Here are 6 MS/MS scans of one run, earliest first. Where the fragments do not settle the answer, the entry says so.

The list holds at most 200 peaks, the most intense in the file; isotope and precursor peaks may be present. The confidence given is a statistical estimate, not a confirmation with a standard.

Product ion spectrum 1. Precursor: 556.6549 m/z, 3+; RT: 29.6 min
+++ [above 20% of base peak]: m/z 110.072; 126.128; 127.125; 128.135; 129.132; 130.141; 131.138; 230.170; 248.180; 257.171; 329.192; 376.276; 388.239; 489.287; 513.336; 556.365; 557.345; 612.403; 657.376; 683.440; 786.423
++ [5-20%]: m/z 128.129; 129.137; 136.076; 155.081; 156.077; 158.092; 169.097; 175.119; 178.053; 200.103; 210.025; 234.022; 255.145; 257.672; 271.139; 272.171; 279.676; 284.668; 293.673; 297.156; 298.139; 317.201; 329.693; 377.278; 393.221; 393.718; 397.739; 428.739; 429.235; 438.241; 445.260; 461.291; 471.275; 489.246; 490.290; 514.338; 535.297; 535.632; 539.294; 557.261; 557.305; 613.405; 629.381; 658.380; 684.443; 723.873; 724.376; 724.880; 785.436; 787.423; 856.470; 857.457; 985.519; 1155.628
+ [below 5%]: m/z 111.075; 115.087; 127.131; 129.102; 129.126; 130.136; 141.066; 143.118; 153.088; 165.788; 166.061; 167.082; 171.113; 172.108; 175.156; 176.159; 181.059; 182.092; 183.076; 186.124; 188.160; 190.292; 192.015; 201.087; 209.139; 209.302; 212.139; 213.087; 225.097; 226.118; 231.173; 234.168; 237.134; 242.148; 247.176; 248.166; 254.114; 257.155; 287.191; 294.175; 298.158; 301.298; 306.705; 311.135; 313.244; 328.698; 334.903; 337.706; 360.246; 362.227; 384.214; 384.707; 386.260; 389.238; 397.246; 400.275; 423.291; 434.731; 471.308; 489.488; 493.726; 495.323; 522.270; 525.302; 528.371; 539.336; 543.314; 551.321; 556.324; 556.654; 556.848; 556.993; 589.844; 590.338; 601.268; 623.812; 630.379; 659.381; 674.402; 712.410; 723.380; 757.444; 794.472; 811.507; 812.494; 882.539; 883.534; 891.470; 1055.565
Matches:
1. [+229.1629]-SATPAQAQ[+0.9840]AVHK[+229.1629] 0.45
2. [+229.1629]-SATPAQ[+0.9840]AQAVHK[+229.1629] 0.45
3. [+229.1629]-SATPAQAQAVHK[+229.1629] as its M+1 isotope 0.10
Fragment matches for the leading candidate: 376.276 = y1 +K[+229.1629], 513.336 = y2 +H, 257.171 = y2^2, 612.403 = y3 +V, 306.705 = y3^2, 683.440 = y4 +A, 590.338 = y9^2, 317.201 = b1 +[+229.1629]-S, 388.239 = b2 +A, 489.287 = b3 +T, 657.376 = b5 +PA, 785.436 = b6 +Q, 856.470 = b7 +A, 985.519 = b8 +Q[+0.9840], 1155.628 = b10 +AV, 495.323 = y2-18, 471.275 = b3-18, 360.246 = a2, 461.291 = a3, 629.381 = a5, 757.444 = a6, 556.654 = precursor^3, 143.118 = int. AV-28, 169.097 = int. PA, 171.113 = int. AV, 172.108 = int. AQ-28, 200.103 = int. AQ, 201.087 = int. AQ[+0.9840], 209.139 = int. VH-28, 237.134 = int. VH, 271.139 = int. AQA, 297.156 = int. PAQ, 110.072 = immonium H, 230.170 = intact tag, 126.128 = tag reporter, 127.125 = tag reporter, 127.131 = tag reporter, 128.129 = tag reporter, 128.135 = tag reporter, 129.126 = tag reporter, 129.132 = tag reporter, 129.137 = tag reporter, 130.136 = tag reporter, 130.141 = tag reporter, 131.138 = tag reporter, 111.075 = immonium H+i, 231.173 = intact tag+i, 257.672 = y2^2+i, 298.158 = int. PAQ+i, 377.278 = y1+i, 490.290 = b3+i, 514.338 = y2+i, 556.993 = precursor^3+i, 613.405 = y3+i, 630.379 = a5+i, 658.380 = b5+i, 659.381 = b5+2i, 684.443 = y4+i

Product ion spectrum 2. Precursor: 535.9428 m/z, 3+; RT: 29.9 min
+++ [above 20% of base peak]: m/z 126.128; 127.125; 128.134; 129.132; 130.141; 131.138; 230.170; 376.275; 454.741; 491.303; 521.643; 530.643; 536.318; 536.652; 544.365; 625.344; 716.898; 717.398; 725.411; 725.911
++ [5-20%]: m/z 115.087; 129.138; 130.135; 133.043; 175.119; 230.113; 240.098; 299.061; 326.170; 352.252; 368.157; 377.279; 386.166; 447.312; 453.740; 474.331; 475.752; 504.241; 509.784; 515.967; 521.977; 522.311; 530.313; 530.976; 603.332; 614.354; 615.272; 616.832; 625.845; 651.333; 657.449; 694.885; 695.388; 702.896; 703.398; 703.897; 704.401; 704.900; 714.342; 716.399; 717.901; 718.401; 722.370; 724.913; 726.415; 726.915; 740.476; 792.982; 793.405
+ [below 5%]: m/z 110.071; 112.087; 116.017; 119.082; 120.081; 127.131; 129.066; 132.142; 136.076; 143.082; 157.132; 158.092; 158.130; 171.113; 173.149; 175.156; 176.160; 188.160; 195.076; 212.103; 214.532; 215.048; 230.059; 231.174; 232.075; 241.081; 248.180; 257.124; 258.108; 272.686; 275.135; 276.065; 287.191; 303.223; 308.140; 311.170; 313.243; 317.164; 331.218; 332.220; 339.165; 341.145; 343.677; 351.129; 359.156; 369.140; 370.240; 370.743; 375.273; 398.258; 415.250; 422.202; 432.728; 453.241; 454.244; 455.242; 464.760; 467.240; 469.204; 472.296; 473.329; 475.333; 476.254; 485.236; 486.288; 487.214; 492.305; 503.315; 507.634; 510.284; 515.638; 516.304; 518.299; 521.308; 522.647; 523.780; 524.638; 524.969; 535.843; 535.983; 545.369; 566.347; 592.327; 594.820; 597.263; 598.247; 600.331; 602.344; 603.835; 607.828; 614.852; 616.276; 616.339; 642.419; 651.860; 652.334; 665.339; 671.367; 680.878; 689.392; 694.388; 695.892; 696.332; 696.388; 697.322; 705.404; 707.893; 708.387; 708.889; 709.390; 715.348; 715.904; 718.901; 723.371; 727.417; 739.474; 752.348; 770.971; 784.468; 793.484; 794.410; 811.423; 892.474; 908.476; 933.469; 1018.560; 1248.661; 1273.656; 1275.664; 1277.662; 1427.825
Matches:
1. TQEQQVVAAC[+57.0215]DK[+229.1629] 0.99
Fragment matches: 376.275 = y1 +K[+229.1629], 491.303 = y2 +D, 651.333 = y3 +C[+57.0215], 326.170 = y3^2, 722.370 = y4 +A, 793.405 = y5 +A, 892.474 = y6 +V, 230.113 = b2 +TQ, 359.156 = b3 +E, 487.214 = b4 +Q, 615.272 = b5 +Q, 714.342 = b6 +V, 317.164 = y3-18^2, 212.103 = b2-18, 341.145 = b3-18, 469.204 = b4-18, 597.263 = b5-18, 598.247 = b5-17, 696.332 = b6-18, 368.157 = int. QEQ-18, 386.166 = int. QEQ, 485.236 = int. EQQV, 133.043 = immonium C(cam), 230.170 = intact tag, 126.128 = tag reporter, 127.125 = tag reporter, 127.131 = tag reporter, 128.134 = tag reporter, 129.132 = tag reporter, 129.138 = tag reporter, 130.135 = tag reporter, 130.141 = tag reporter, 131.138 = tag reporter, 132.142 = tag reporter+i, 231.174 = intact tag+i, 377.279 = y1+i, 492.305 = y2+i, 616.276 = b5+i, 652.334 = y3+i, 715.348 = b6+i, 723.371 = y4+i, 794.410 = y5+i

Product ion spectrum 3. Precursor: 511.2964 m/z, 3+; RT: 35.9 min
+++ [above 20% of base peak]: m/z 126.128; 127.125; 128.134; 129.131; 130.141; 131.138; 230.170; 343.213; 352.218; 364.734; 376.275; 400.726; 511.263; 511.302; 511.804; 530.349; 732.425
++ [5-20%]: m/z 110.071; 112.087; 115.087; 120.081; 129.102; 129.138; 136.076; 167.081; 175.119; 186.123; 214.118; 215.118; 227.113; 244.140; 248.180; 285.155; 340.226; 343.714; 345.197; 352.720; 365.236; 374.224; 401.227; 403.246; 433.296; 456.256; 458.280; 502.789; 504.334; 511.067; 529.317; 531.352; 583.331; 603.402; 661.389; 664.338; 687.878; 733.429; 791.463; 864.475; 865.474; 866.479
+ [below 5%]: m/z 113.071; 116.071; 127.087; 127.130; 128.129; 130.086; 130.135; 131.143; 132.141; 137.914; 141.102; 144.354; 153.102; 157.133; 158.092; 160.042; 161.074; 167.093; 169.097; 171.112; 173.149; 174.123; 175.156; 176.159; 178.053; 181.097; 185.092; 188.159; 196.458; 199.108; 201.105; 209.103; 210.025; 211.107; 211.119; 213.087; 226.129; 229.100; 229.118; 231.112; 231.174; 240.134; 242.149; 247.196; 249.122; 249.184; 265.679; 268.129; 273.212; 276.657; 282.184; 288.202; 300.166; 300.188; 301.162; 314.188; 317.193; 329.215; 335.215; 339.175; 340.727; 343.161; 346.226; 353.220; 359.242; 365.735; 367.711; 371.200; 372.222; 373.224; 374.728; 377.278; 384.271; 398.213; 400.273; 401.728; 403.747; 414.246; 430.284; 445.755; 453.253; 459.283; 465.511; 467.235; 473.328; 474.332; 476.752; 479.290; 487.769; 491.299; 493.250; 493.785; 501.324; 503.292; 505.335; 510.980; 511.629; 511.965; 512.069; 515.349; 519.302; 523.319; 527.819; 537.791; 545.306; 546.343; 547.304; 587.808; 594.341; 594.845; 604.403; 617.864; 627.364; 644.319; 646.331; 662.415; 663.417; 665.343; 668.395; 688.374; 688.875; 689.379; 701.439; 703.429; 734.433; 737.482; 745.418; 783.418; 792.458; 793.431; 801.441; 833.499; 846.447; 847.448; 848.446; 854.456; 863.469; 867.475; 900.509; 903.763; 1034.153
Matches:
1. [+229.1629]-DIARN[+0.9840]AMPGK[+229.1629] 0.90
Fragment matches: 376.275 = y1 +K[+229.1629], 433.296 = y2 +G, 530.349 = y3 +P, 265.679 = y3^2, 661.389 = y4 +M, 732.425 = y5 +A, 847.448 = y6 +N[+0.9840], 594.341 = y9^2 +IAR, 345.197 = b1 +[+229.1629]-D, 458.280 = b2 +I, 529.317 = b3 +A, 343.213 = b4^2 +R, 400.726 = b5^2 +N[+0.9840], 668.395 = b4-17, 783.418 = b5-17, 854.456 = b6-17, 493.250 = b7-17^2, 430.284 = a2, 501.324 = a3, 456.256 = int. IARN[+0.9840], 112.087 = immonium R-17, 230.170 = intact tag, 126.128 = tag reporter, 127.125 = tag reporter, 127.130 = tag reporter, 128.129 = tag reporter, 128.134 = tag reporter, 129.131 = tag reporter, 129.138 = tag reporter, 130.135 = tag reporter, 130.141 = tag reporter, 131.138 = tag reporter, 131.143 = tag reporter, 132.141 = tag reporter+i, 231.174 = intact tag+i, 343.714 = b4^2+i, 377.278 = y1+i, 401.227 = b5^2+i, 401.728 = b5^2+2i, 459.283 = b2+i, 531.352 = y3+i, 594.845 = y9^2+i, 733.429 = y5+i, 734.433 = y5+2i, 848.446 = y6+i

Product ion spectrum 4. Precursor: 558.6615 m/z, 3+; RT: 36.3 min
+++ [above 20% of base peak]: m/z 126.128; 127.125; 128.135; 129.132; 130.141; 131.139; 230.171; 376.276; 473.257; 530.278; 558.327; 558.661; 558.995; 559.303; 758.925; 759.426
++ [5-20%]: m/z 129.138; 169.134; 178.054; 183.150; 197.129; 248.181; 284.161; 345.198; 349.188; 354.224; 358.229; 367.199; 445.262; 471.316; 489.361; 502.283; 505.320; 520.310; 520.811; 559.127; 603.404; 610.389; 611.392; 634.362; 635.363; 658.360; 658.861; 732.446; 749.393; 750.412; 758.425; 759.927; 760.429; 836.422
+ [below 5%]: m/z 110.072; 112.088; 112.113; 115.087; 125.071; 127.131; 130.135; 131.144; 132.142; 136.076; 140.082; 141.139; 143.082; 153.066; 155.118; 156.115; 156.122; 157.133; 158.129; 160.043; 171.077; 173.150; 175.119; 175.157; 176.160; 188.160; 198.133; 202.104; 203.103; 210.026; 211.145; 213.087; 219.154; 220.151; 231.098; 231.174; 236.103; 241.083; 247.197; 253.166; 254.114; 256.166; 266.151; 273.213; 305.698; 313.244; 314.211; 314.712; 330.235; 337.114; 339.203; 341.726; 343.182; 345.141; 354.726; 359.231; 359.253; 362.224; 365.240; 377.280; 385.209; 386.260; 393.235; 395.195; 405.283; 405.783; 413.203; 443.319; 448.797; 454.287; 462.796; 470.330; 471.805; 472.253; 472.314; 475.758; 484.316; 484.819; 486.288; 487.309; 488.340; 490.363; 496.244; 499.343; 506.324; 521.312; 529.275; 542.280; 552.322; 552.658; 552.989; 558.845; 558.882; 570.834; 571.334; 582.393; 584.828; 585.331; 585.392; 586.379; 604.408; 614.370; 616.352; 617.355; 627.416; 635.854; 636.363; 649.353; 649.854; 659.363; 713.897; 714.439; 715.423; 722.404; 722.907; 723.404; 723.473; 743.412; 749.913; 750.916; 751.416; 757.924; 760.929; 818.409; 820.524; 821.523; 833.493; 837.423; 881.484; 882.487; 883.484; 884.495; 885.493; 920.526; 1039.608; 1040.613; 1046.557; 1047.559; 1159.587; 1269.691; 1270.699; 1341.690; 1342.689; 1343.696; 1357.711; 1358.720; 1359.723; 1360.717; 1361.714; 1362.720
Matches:
1. [+229.1629]-QIRPLSDEEK[+229.1629] as its M+1 isotope 0.99
Fragment matches: 376.276 = y1 +K[+229.1629], 505.320 = y2 +E, 253.166 = y2^2, 634.362 = y3 +E, 749.393 = y4 +D, 836.422 = y5 +S, 1046.557 = y7 +PL, 358.229 = b1 +[+229.1629]-Q, 471.316 = b2 +I, 627.416 = b3 +R, 314.211 = b3^2, 462.796 = b6^2 +PLS, 1039.608 = b7 +D, 520.310 = b7^2, 584.828 = b8^2 +E, 649.353 = b9^2 +E, 359.253 = y1-17, 487.309 = y2-18, 616.352 = y3-18, 818.409 = y5-18, 454.287 = b2-17, 610.389 = b3-17, 305.698 = b3-17^2, 354.224 = b4-17^2, 820.524 = b5-17, 330.235 = a1, 443.319 = a2, 552.322 = precursor-18^3, 558.327 = precursor^3, 413.203 = int. PLSD, 112.088 = immonium R-17, 230.171 = intact tag, 126.128 = tag reporter, 127.125 = tag reporter, 127.131 = tag reporter, 128.135 = tag reporter, 129.132 = tag reporter, 129.138 = tag reporter, 130.135 = tag reporter, 130.141 = tag reporter, 131.139 = tag reporter, 131.144 = tag reporter, 132.142 = tag reporter+i, 231.174 = intact tag+i, 314.712 = b3^2+i, 354.726 = b4-17^2+i, 359.231 = b1+i, 377.280 = y1+i, 506.324 = y2+i, 520.811 = b7^2+i, 521.312 = b7^2+2i, 552.658 = precursor-18^3+i, 552.989 = precursor-18^3+2i, 558.661 = precursor^3+i, 558.995 = precursor^3+2i, 585.331 = b8^2+i, 611.392 = b3-17+i, 617.355 = y3-18+i, 635.363 = y3+i, 636.363 = y3+2i, 649.854 = b9^2+i, 821.523 = b5-17+i, 837.423 = y5+i, 1040.613 = b7+i, 1047.559 = y7+i

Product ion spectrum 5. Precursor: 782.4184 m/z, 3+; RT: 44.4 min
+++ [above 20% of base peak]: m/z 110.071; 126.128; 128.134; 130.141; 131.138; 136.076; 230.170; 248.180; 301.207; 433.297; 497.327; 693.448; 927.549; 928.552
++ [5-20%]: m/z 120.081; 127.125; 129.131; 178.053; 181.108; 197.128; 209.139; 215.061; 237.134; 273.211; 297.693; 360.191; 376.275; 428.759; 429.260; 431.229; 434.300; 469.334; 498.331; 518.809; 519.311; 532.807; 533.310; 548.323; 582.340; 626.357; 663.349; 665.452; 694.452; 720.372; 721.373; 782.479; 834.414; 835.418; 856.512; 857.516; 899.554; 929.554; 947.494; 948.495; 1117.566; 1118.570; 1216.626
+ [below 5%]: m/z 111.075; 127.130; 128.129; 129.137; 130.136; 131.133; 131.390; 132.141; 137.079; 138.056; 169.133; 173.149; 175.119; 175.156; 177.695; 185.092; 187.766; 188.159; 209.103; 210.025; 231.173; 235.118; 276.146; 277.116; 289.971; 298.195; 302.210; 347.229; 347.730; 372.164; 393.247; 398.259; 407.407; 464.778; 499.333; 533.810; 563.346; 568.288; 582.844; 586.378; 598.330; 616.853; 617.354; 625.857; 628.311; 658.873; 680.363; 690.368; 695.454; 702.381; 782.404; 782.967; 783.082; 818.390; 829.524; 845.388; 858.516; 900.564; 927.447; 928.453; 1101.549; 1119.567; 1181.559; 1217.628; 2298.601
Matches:
1. [+229.1629]-APVPVYAHVSM[+15.9949]INGDDGK[+229.1629] as its M+1 isotope 0.99
Fragment matches: 376.275 = y1 +K[+229.1629], 433.297 = y2 +G, 548.323 = y3 +D, 663.349 = y4 +D, 720.372 = y5 +G, 834.414 = y6 +N, 947.494 = y7 +I, 1181.559 = y9 +SM[+15.9949], 301.207 = b1 +[+229.1629]-A, 398.259 = b2 +P, 497.327 = b3 +V, 693.448 = b5 +PV, 856.512 = b6 +Y, 927.549 = b7 +A, 532.807 = b8^2 +H, 582.340 = b9^2 +V, 625.857 = b10^2 +S, 1117.566 = y9-64, 616.853 = b10-18^2, 690.368 = b11-18^2, 273.211 = a1, 469.334 = a3, 665.452 = a5, 899.554 = a7, 169.133 = int. PV-28, 181.108 = int. AH-28, 197.128 = int. PV, 209.103 = int. AH, 209.139 = int. HV-28, 237.134 = int. HV, 360.191 = int. PVY, 372.164 = int. YAH, 393.247 = int. PVPV, 431.229 = int. PVYA, 568.288 = int. PVYAH, 110.071 = immonium H, 136.076 = immonium Y, 230.170 = intact tag, 126.128 = tag reporter, 127.125 = tag reporter, 127.130 = tag reporter, 128.129 = tag reporter, 128.134 = tag reporter, 129.131 = tag reporter, 129.137 = tag reporter, 130.136 = tag reporter, 130.141 = tag reporter, 131.133 = tag reporter, 131.138 = tag reporter, 111.075 = immonium H+i, 132.141 = tag reporter+i, 137.079 = immonium Y+i, 231.173 = intact tag+i, 302.210 = b1+i, 434.300 = y2+i, 498.331 = b3+i, 499.333 = b3+2i, 533.310 = b8^2+i, 533.810 = b8^2+2i, 582.844 = b9^2+i, 617.354 = b10-18^2+i, 626.357 = b10^2+i, 694.452 = b5+i, 695.454 = b5+2i, 721.373 = y5+i, 835.418 = y6+i, 857.516 = b6+i, 858.516 = b6+2i, 900.564 = a7+i, 928.552 = b7+i, 929.554 = b7+2i, 948.495 = y7+i, 1118.570 = y9-64+i, 1119.567 = y9-64+2i

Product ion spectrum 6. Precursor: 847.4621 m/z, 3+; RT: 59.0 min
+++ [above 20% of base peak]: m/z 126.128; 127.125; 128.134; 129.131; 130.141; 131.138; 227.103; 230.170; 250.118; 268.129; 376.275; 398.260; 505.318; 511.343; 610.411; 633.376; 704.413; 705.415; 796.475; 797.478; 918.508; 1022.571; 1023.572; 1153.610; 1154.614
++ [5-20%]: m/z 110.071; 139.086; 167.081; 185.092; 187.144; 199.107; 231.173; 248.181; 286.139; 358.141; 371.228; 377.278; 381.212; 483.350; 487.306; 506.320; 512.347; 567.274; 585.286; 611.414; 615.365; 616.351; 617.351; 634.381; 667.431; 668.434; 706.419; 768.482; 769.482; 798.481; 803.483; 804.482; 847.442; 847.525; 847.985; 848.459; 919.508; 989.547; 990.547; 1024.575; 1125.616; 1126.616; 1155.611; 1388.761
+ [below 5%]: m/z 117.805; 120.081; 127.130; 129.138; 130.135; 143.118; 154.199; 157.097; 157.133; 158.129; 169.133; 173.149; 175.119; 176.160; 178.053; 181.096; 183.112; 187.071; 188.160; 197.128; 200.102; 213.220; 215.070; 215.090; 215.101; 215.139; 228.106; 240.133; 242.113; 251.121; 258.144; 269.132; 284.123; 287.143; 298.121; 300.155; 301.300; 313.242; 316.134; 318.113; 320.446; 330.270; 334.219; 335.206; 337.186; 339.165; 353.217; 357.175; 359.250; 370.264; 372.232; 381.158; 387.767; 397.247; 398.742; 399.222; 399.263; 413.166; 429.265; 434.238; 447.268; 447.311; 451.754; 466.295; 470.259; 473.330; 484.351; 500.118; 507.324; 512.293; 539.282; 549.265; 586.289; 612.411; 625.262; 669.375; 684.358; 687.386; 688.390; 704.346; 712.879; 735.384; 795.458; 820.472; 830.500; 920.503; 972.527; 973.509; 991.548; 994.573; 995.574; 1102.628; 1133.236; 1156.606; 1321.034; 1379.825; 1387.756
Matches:
1. [+229.1629]-PAIVGEPEMPSTIADVAQEK[+229.1629] 0.99
Fragment matches: 376.275 = y1 +K[+229.1629], 505.318 = y2 +E, 633.376 = y3 +Q, 704.413 = y4 +A, 803.483 = y5 +V, 918.508 = y6 +D, 989.547 = y7 +A, 1102.628 = y8 +I, 1387.756 = y11 +PST, 398.260 = b2 +[+229.1629]-PA, 511.343 = b3 +I, 610.411 = b4 +V, 667.431 = b5 +G, 796.475 = b6 +E, 1022.571 = b8 +PE, 1153.610 = b9 +M, 359.250 = y1-17, 487.306 = y2-18, 615.365 = y3-18, 616.351 = y3-17, 687.386 = y4-17, 972.527 = y7-17, 370.264 = a2, 483.350 = a3, 768.482 = a6, 994.573 = a8, 1125.616 = a9, 157.097 = int. VG, 167.081 = int. PS-18, 185.092 = int. PS, 187.071 = int. GE, 187.144 = int. TI-28, 197.128 = int. TI-18, 199.107 = int. EP-28, 200.102 = int. AQ, 215.101 = int. DV, 215.139 = int. TI, 227.103 = int. EP, 268.129 = int. VGE-18, 284.123 = int. GEP, 286.139 = int. VGE, 298.121 = int. MPS-18, 300.155 = int. IAD, 316.134 = int. MPS, 357.175 = int. ADVA, 358.141 = int. PEM, 399.222 = int. IVGE, 413.166 = int. GEPE, 470.259 = int. PSTIA, 585.286 = int. PSTIAD, 230.170 = intact tag, 126.128 = tag reporter, 127.125 = tag reporter, 127.130 = tag reporter, 128.134 = tag reporter, 129.131 = tag reporter, 129.138 = tag reporter, 130.135 = tag reporter, 130.141 = tag reporter, 131.138 = tag reporter, 228.106 = int. EP+i, 231.173 = intact tag+i, 269.132 = int. VGE-18+i, 287.143 = int. VGE+i, 377.278 = y1+i, 399.263 = b2+i, 484.351 = a3+i, 506.320 = y2+i, 507.324 = y2+2i, 512.347 = b3+i, 586.289 = int. PSTIAD+i, 611.414 = b4+i, 612.411 = b4+2i, 617.351 = y3-17+i, 634.381 = y3+i, 668.434 = b5+i, 705.415 = y4+i, 706.419 = y4+2i, 769.482 = a6+i, 797.478 = b6+i, 798.481 = b6+2i, 804.482 = y5+i, 919.508 = y6+i, 990.547 = y7+i, 991.548 = y7+2i, 995.574 = a8+i, 1023.572 = b8+i, 1024.575 = b8+2i, 1126.616 = a9+i, 1154.614 = b9+i, 1155.611 = b9+2i, 1156.606 = b9+3i

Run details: The digesting enzyme was trypsin.